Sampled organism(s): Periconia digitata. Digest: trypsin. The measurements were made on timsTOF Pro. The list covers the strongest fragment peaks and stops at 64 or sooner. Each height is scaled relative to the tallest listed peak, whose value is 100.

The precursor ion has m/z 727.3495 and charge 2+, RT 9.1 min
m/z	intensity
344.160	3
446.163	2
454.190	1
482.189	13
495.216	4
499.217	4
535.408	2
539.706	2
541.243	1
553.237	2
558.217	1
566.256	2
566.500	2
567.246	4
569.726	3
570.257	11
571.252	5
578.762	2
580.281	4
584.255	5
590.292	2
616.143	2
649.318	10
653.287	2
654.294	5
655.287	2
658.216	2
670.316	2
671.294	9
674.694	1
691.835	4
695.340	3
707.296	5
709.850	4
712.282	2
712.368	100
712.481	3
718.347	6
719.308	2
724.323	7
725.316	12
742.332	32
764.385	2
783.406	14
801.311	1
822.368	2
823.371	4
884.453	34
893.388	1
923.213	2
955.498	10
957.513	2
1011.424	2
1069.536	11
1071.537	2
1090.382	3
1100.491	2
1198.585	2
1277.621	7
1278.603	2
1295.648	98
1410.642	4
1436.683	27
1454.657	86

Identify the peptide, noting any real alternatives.
ASPENATAPPSQQR
Posterior probability: 99%
Next best: none

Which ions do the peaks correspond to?
mz,ion
712.368,y6
1295.648,y12
884.453,y8
742.332,b8
783.406,y7
482.189,b5-NH3
725.316,b8-NH3
570.257,b6
1069.536,y10
955.498,y9
671.294,b7
1277.621,y12-H2O
724.323,b8-H2O
718.347,prec-H2O++
691.835,y13++
499.217,b5
695.340,y6-NH3
1278.603,y12-NH3
1198.585,y11
822.368,b9-NH3
653.287,b7-H2O

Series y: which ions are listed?
y6, y7, y8, y9, y10, y11, y12 and y13.

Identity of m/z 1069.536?
Assignment for m/z 1069.536: y10, i.e. the last 10 residues (NATAPPSQQR), charge 1+.